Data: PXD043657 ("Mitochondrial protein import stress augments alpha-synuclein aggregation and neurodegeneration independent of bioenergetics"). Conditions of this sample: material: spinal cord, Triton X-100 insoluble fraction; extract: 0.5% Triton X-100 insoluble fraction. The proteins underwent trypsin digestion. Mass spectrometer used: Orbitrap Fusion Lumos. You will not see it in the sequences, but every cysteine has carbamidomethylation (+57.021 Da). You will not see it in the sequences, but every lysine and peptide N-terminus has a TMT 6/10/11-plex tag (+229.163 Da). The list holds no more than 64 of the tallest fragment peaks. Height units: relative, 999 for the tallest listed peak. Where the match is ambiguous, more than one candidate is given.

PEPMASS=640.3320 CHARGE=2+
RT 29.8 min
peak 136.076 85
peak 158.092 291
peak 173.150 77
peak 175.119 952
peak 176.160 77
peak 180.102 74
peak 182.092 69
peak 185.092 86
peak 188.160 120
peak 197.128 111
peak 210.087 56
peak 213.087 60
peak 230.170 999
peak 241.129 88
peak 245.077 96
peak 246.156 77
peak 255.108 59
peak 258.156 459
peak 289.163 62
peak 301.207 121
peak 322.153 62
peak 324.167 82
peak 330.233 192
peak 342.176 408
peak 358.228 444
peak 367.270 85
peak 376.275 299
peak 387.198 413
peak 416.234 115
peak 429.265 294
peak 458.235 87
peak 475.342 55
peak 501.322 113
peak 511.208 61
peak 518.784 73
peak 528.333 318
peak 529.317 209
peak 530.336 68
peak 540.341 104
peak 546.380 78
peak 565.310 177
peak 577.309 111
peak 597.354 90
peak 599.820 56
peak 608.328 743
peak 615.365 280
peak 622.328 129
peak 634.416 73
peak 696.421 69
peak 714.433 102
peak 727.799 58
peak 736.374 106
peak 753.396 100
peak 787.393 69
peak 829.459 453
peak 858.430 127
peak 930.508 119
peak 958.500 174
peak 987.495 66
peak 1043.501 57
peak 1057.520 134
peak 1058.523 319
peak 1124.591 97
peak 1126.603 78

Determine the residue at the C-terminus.
R = arginine.

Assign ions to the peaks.
175.119: y1+ +R | 322.153: y2+ +M[Oxidation] | 358.228: b1+ +Q | 429.265: b2+ +A | 528.333: b3+ +V | 615.365: b4+ +S | 714.433: b5+ +V | 829.459: b6+ +D | 958.500: b7+ +E | 158.092: y1-NH3+ | 258.156: y2-CH4SO+ | 387.198: y3-CH4SO+ | 787.393: y7-CH4SO+ | 858.430: y8-CH4SO+ | 597.354: b4-H2O+ | 696.421: b5-H2O+ | 330.233: a1+ | 930.508: a7+ | 608.328: p-CH4SO++ | 230.170: tag ion

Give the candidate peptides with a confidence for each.
- QAVSVDEM[Oxidation]R	near certain

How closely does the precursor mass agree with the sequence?
Expected m/z 640.3293; deviation +4.2 ppm.

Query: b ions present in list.
b1, b2, b3, b4, b5, b6 and b7.